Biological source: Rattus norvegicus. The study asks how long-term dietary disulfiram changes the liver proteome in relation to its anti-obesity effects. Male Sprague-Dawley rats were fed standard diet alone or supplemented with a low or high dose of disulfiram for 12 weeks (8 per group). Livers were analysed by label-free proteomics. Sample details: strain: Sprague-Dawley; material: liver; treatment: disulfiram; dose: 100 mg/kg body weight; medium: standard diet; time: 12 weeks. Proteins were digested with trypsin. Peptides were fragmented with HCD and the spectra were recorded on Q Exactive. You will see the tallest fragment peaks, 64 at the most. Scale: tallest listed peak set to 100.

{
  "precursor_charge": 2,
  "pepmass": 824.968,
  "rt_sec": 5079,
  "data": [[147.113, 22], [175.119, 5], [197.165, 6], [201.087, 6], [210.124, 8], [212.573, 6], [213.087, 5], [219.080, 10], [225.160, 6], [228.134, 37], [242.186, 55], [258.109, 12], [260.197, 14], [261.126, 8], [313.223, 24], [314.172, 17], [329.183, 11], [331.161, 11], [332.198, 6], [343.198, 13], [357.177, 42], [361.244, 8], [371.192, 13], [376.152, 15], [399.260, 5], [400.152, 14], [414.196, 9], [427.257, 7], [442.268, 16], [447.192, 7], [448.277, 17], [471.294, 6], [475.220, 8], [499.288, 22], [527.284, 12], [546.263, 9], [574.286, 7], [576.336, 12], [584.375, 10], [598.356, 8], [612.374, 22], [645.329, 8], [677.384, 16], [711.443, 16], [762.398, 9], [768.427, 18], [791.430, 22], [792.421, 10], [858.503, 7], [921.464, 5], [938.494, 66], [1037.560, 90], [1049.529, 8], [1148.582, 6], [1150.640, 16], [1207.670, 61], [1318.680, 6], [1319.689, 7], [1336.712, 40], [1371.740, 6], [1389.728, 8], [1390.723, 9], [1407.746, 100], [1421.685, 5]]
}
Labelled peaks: 147.113 [y1]; 201.087 [AE internal]; 225.160 [b2-NH3]; 242.186 [b2]; 258.109 [AEG internal]; 260.197 [y2]; 313.223 [b3]; 329.183 [KAE internal]; 361.244 [y3]; 371.192 [AEGI internal]; 442.268 [b4]; 448.277 [y4]; 471.294 [a5]; 499.288 [b5]; 576.336 [y5]; 584.375 [a6]; 612.374 [b6]; 677.384 [y6]; 711.443 [b7]; 768.427 [y14++]; 791.430 [y7]; 858.503 [b8]; 921.464 [y8-NH3]; 938.494 [y8]; 1037.560 [y9]; 1150.640 [y10]; 1207.670 [y11]; 1319.689 [y12-NH3]; 1336.712 [y12]; 1371.740 [b13-H2O]; 1389.728 [b13]; 1390.723 [y13-NH3]; 1407.746 [y13]
Rank 1: IKAEGIVFNTQSTIK (prob. 99%)
Elemental formula: C74H125N19O23; Bonds covered: 14 of 14; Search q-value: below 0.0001; Precursor neutral mass: 1647.921 Da; Order not shown by the fragments: none